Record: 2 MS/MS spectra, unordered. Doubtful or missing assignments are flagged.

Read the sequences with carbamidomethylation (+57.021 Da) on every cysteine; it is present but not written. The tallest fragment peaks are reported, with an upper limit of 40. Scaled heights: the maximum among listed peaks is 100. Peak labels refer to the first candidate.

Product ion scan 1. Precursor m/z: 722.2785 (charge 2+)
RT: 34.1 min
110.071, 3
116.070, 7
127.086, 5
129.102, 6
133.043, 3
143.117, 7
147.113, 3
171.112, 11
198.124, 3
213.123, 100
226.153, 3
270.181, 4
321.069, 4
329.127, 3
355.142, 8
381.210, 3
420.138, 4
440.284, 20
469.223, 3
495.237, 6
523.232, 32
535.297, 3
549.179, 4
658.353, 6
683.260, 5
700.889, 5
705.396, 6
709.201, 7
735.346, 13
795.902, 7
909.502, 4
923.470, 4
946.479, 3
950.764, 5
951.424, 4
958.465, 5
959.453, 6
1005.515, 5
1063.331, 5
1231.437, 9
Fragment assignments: y1 +P 116.070, y2 +P 213.123, y4 +PA 381.210, y7 +PPC 735.346, b2 +CC 321.069, b3 +V 420.138, b4 +E 549.179, b5 +C 709.201, b8 +PPC 1063.331, b10 +PA 1231.437, a1 133.043, internal-CPA 329.127, internal-CPP 355.142, internal-PPCPA 523.232
Interpretation: CCVECPPCPAPP (0.99)

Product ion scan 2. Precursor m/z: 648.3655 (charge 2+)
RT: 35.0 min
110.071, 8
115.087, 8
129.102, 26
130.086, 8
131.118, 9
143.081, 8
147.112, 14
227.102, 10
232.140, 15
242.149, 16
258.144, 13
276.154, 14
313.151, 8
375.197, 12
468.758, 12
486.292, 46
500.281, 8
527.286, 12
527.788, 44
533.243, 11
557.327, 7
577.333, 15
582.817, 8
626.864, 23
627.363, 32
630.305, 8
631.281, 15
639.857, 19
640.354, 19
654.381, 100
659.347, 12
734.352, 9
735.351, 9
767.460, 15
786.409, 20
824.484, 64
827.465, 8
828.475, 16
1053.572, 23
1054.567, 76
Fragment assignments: y1 +K 147.112, y2 +E 276.154, y4 +PI 486.292, y5 +A 557.327, y6 +P 654.381, y7 +L 767.460, y8 +G 824.484, y11++ +SNK 577.333, b1 +[+43.0058]-V 143.081, y1-H2O 129.102, y1-NH3 130.086, y2-H2O 258.144, a1 115.087, precursor-NH3++ 639.857, precursor-NH3++ iso1 640.354
Interpretation: [+43.0058]-VSNKGLPAPIEK (0.55); else VSNK[+43.0058]GLPAPIEK (0.35)

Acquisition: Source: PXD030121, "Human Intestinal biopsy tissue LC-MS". The sample under study is from Homo sapiens. Sample details: material: colon biopsy tissue; clinical group: severe ulcerative colitis; treatment: none (no infliximab history). Protein cleavage by trypsin. Peptides were fragmented with HCD and the spectra were recorded on Orbitrap Exploris 480.